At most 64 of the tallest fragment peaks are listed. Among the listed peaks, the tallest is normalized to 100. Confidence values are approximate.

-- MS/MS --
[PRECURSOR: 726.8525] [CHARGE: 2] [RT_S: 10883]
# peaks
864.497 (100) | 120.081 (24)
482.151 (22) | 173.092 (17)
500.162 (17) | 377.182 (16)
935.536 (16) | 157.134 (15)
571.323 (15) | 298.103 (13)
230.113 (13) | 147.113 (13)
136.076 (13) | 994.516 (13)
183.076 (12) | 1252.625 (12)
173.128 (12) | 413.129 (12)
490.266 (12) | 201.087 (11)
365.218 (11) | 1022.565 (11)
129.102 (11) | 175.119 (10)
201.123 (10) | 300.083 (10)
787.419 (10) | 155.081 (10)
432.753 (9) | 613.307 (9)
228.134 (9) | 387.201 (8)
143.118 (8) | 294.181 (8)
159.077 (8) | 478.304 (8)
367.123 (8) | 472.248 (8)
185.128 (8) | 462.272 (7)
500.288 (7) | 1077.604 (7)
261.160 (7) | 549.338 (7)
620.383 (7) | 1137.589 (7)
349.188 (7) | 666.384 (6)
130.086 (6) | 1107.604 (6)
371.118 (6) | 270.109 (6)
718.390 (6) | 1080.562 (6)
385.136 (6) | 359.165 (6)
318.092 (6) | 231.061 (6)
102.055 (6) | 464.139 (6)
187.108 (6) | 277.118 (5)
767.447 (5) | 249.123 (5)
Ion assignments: 864.50 y8, 120.08 imm F, 173.09 a2, 500.16 b5-H2O, 935.54 y9, 157.13 int(AL-CO), 571.32 int(PFAALA), 298.10 b3-H2O, 147.11 y1, 183.08 b2-H2O, 1252.63 y12, 413.13 b4-H2O, 201.09 b2, 365.22 y3, 1022.57 y10, 129.10 y1-H2O, 300.08 int(DDS-H2O), 432.75 y8^2, 387.20 int(APFA), 294.18 y2, 159.08 int(SA), 478.30 y4, 185.13 int(AL), 500.29 int(PFAAL), 549.34 y5, 620.38 y6, 1137.59 y11, 130.09 y1-NH3, 318.09 int(DDS), 231.06 int(DD), 102.06 a1, 767.45 y7
What it could be:
1. EADDSAPFAALAFK (0.99)
Elemental formula: C66H97N15O22
Precursor error: -1.9 ppm
Explained intensity: 60%
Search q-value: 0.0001
Precursor neutral mass: 1451.690 Da

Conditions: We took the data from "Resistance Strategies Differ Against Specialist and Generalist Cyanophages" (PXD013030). Conditions of this sample: organism: Synechococcus; treatment: cyanophage infection. Peptides were produced with trypsin as the protease. Setup: Q Exactive, HCD.